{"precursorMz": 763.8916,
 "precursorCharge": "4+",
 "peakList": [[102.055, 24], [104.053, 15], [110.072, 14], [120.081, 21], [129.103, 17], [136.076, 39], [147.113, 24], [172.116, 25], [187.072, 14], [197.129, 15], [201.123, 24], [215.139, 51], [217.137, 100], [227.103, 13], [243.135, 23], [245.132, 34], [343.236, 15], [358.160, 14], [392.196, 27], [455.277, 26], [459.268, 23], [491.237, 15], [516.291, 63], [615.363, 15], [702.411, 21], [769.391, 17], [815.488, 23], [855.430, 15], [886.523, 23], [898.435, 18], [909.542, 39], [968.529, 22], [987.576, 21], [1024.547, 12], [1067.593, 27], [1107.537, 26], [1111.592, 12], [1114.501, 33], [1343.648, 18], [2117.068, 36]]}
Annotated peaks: 459.268 -> y4, 516.291 -> y5, 615.363 -> y6, 1107.537 -> y10, 1343.648 -> y12, 2117.068 -> y19, 245.132 -> b2, 491.237 -> b4-H2O, 217.137 -> a2, 197.129 -> int. TL-H2O, 201.123 -> int. TV, 215.139 -> int. TL, 102.055 -> immonium E, 104.053 -> immonium M, 110.072 -> immonium H, 120.081 -> immonium F, 136.076 -> immonium Y
ID: MIYTVTLNPSVDYIVHVEDFTVGGLNR - good
Modified residues: none | Elemental formula: C138H214N34O42S | Matched intensity: 53% | Source protein: 1-phosphofructokinase (fruK, O31714) | Protein positions: 1-27

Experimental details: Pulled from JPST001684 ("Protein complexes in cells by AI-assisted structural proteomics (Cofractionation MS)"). The sample was taken from Bacillus subtilis subsp. subtilis str. 168. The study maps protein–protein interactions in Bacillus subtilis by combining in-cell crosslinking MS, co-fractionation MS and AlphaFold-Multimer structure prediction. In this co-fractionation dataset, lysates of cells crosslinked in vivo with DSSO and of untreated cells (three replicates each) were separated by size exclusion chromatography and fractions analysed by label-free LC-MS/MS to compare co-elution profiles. Sample details: strain: 168. Protein cleavage by trypsin. Run on Q Exactive.